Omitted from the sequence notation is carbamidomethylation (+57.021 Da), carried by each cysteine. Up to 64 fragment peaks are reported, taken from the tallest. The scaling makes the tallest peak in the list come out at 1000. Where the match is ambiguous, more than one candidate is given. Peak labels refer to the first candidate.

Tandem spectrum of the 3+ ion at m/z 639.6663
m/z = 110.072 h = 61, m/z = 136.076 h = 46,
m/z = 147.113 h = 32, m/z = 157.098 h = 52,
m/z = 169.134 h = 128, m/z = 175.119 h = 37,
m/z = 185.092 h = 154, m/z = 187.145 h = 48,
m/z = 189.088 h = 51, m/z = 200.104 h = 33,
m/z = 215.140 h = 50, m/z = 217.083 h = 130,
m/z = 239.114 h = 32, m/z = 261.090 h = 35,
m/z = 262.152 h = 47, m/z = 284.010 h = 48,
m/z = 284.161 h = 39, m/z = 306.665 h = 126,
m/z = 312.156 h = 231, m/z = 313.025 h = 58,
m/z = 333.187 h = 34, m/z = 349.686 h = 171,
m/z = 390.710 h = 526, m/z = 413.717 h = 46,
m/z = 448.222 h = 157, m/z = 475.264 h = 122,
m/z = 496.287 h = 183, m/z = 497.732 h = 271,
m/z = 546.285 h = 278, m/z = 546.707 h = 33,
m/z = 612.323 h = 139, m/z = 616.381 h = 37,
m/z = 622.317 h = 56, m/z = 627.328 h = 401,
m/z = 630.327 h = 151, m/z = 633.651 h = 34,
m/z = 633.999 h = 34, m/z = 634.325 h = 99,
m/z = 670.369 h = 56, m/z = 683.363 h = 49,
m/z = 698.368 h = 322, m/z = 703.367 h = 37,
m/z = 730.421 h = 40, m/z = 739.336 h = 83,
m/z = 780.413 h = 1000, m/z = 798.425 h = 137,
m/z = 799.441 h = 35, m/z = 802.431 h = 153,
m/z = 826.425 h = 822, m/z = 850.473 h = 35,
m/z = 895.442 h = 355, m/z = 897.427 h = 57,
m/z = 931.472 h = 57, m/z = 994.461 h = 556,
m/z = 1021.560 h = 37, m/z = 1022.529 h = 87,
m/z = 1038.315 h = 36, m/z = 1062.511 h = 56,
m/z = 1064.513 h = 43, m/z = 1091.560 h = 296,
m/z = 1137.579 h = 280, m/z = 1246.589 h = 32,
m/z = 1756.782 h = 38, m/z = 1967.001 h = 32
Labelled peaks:
y1	175.119
y2	262.152
y4	475.264
y5	612.323
y5++	306.665
y6	683.363
y7	780.413
y7++	390.710
y8	895.442
y8++	448.222
y10	1091.560
y10++	546.285
b4	496.287
b5	627.328
b6	698.368
b6++	349.686
b7	826.425
b7++	413.717
b10	1137.579
a6	670.369
int(AQ)	200.104
int(EM)	261.090
int(PVD)	312.156
imm. H	110.072
Peptide call: RLPEMAQPVDPAHNVSR, probability 0.99
PTMs: none
Elemental formula: C81H133N27O25S
Precursor mass error: +4.4 ppm
Taxon: Homo sapiens
Order taken from the database: R1-E4, P8-V9, N14-V15

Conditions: Organism of origin: Homo sapiens. Cleavage enzyme: trypsin. Peptide fragmentation: HCD.